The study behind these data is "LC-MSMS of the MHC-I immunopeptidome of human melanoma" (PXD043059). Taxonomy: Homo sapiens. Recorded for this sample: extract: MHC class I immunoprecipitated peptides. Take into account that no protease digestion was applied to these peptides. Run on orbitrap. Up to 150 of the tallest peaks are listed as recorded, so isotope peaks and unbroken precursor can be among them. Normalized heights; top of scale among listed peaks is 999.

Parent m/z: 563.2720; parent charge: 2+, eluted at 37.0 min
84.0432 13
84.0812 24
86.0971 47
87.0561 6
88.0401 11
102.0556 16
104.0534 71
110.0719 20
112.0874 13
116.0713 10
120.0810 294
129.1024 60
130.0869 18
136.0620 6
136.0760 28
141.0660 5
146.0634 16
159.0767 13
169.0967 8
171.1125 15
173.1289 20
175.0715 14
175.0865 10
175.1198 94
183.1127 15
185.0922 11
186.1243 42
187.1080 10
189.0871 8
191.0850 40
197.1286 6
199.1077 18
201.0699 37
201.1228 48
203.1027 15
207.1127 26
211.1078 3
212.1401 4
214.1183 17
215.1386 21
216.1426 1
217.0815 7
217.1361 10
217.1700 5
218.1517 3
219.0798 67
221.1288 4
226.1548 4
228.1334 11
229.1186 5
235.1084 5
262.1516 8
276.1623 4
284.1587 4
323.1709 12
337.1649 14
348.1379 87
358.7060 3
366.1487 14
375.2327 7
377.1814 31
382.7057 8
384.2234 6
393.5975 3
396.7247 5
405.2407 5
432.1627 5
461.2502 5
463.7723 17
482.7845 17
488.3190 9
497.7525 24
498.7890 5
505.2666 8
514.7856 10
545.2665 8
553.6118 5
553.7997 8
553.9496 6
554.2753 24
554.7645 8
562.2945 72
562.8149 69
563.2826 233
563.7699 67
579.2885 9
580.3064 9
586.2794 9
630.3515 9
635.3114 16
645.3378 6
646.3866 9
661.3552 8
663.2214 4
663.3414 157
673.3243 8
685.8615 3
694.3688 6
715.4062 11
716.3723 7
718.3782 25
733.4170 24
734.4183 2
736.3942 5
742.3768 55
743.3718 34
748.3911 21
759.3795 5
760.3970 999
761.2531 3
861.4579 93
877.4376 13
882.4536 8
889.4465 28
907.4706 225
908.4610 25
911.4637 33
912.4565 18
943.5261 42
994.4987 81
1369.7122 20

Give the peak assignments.
m/z 760.3970: y7+
m/z 120.0810: immonium F
m/z 907.4706: y8+
m/z 663.3414: y6+
m/z 175.1198: y1+
m/z 348.1379: b3-H2O+
m/z 994.4987: y9+
m/z 104.0534: immonium M
m/z 219.0798: b2+
m/z 742.3768: y7-H2O+
m/z 186.1243: internal-GK
m/z 191.0850: a2+
m/z 201.0699: b2-H2O+
m/z 377.1814: y3+
m/z 889.4465: y8-H2O+
m/z 207.1127: internal-SF-CO
m/z 84.0812: immonium K-NH3
m/z 497.7525: y9++
m/z 554.2753: parent-H2O++
m/z 199.1077: internal-PT
m/z 171.1125: internal-PT-CO
m/z 366.1487: b3+
m/z 112.0874: immonium R-NH3
m/z 159.0767: internal-TG
m/z 323.1709: y6-H2O++
m/z 88.0401: immonium D
m/z 505.2666: y4+
m/z 554.7645: parent-NH3++
m/z 545.2665: y5-NH3+
m/z 384.2234: internal-PTGK
m/z 645.3378: y6-H2O+
m/z 235.1084: internal-SF
m/z 141.0660: internal-TG-H2O

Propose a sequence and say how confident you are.
  MSFPTGKSDR | 99%

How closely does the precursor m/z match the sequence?
Calc. m/z 563.2715, error +0.9 ppm.